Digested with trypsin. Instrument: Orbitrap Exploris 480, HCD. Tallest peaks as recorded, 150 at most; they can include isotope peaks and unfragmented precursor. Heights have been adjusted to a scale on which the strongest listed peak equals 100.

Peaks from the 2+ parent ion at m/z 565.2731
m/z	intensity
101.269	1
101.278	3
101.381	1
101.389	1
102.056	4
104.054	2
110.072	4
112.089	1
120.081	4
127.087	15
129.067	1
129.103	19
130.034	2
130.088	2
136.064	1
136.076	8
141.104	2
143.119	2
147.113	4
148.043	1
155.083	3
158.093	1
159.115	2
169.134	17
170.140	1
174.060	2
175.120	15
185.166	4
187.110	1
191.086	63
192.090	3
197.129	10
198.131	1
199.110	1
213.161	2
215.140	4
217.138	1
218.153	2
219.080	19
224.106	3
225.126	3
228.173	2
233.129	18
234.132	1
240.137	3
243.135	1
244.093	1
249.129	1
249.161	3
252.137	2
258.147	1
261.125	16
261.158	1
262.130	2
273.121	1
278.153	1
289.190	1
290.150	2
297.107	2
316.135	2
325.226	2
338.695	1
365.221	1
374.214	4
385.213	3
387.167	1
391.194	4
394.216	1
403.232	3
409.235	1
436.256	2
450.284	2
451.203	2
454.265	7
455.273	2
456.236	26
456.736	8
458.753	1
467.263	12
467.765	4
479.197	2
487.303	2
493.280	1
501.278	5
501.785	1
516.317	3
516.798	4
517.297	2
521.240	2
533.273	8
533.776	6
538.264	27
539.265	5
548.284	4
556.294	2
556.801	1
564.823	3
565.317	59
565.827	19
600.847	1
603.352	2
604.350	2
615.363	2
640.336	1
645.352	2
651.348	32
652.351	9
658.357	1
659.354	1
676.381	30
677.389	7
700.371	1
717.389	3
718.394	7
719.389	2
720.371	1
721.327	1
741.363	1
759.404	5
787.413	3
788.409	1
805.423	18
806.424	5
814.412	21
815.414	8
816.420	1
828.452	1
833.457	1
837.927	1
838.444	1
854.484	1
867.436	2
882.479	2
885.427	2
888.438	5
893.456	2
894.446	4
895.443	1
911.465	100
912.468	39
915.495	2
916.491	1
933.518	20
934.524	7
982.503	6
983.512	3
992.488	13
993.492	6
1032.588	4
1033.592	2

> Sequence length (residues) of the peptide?
Residue count: 9.

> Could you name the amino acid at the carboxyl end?
Residue: arginine (R).

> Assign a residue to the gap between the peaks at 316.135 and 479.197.
The step is 163.062; tyrosine (Y) has residue mass 163.063 and matches it.

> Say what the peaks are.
[(175.120, "y1"), (290.150, "y2"), (391.194, "y3"), (538.264, "y4"), (651.348, "y5"), (814.412, "y6"), (911.465, "y7"), (456.236, "y7^2+"), (982.503, "y8"), (219.080, "b2"), (316.135, "b3"), (479.197, "b4"), (158.093, "y1-NH3"), (273.121, "y2-NH3"), (521.240, "y4-NH3"), (261.125, "y4-NH3^2+"), (893.456, "y7-H2O"), (894.446, "y7-NH3"), (155.083, "b2-CH4SO"), (252.137, "b3-CH4SO"), (191.086, "a2"), (451.203, "a4"), (533.273, "p-CH4SO^2+"), (261.158, "int. IF"), (104.054, "imm M"), (112.089, "imm R-NH3"), (120.081, "imm F"), (136.076, "imm Y"), (192.090, "a2 isotope"), (456.736, "y7^2+ isotope"), (533.776, "p-CH4SO^2+ isotope"), (539.265, "y4 isotope"), (652.351, "y5 isotope"), (815.414, "y6 isotope"), (816.420, "y6 2nd isotope"), (895.443, "y7-NH3 isotope"), (912.468, "y7 isotope"), (983.512, "y8 isotope")]

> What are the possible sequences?
M[+15.9949]APYIFTDR (confident, 99%)

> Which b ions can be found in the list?
b2, b3 and b4.

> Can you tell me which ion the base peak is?
At m/z 911.465: y7, corresponding to the last 7 residues (PYIFTDR), charge 1+.

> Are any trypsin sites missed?
No missed cleavages.

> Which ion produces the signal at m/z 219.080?
The ion at m/z 219.080 is b2, corresponding to the first 2 residues (MA), charge 1+.